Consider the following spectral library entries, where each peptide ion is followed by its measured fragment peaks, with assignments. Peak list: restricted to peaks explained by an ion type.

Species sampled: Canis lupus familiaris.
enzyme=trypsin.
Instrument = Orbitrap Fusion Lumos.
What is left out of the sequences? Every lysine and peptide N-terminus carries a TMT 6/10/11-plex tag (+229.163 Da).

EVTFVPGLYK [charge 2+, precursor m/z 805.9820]
230.170 81 whole tag
331.218 28 a1
359.213 73 b1
376.276 36 y1
430.286 20 a2
458.282 38 b2
531.332 10 a3
539.339 37 y2
541.316 13 b3-H2O
559.329 70 b3
678.404 33 a4
688.384 23 b4-H2O
706.398 100 b4
709.449 11 y4
905.566 16 y6
1153.677 19 y8
1252.746 10 y9
Confidence: firm

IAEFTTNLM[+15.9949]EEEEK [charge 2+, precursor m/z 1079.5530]
120.080 3 imm. F
230.170 100 whole tag
315.259 29 a1
343.254 35 b1
376.276 40 y1
414.291 33 b2
505.319 16 y2
515.341 11 a3
543.334 53 b3
616.347 8 y3-H2O
634.362 15 y3
662.406 10 a4
690.404 21 b4
763.403 11 y4
791.449 14 b5
892.444 9 y5
975.483 22 y6-CH4SO
988.524 8 b7-H2O
1006.539 23 b7
1047.555 67 precursor-CH4SO++
1088.572 12 y7-CH4SO
1091.629 7 a8
1119.625 16 b8
1331.700 7 b10-CH4SO
1404.707 14 y10-CH4SO
1751.850 10 y13-CH4SO
Confidence: firm

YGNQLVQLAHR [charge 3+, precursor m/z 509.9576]
101.071 6 imm. Q
110.071 8 imm. H
158.092 5 y1-NH3
175.119 44 y1
209.103 5 internal AH
228.134 7 internal VQ
230.170 23 whole tag
295.152 9 y2-NH3
312.178 5 y2
322.187 5 internal LAH
365.239 6 a1
383.215 22 y3
393.233 32 b1
450.255 33 b2
496.299 29 y4
536.305 8 a3
564.298 61 b3
624.358 71 y5
664.363 21 a4
675.332 8 b4-NH3
692.357 100 b4
723.426 66 y6
805.442 32 b5
836.508 6 y7
Confidence: firm

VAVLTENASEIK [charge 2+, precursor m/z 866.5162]
230.170 100 whole tag
301.244 20 a1
329.238 36 b1
372.281 9 a2
376.276 53 y1
400.276 50 b2
471.349 9 a3
489.360 24 y2
499.343 34 b3
612.428 29 b4
618.402 9 y3
705.436 11 y4
713.480 8 b5
776.474 12 y5
842.515 20 b6
890.512 12 y6
956.562 9 b7
1019.558 15 y7
1120.613 11 y8
1233.690 19 y9
1243.675 11 b10
1403.799 8 y11
Confidence: firm

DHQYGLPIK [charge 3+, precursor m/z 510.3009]
101.071 7 imm. Q
110.071 2 imm. H
136.076 12 imm. Y
183.149 14 internal LP-CO
211.144 2 internal LP
221.093 2 internal YG
230.170 19 whole tag
296.657 3 b3-H2O++
345.198 16 b1
349.151 2 internal QYG
376.276 63 y1
406.698 2 b5-H2O++
407.191 8 b5-NH3++
454.262 9 a2
482.257 62 b2
489.361 37 y2
582.319 5 a3
586.414 100 y3
592.306 3 b3-H2O
610.316 70 b3
699.497 2 y4
745.384 13 a4
755.368 6 b4-H2O
756.519 5 y5
773.378 17 b4
830.401 60 b5
915.490 6 a6
919.585 3 y6
943.481 4 b6
Confidence: firm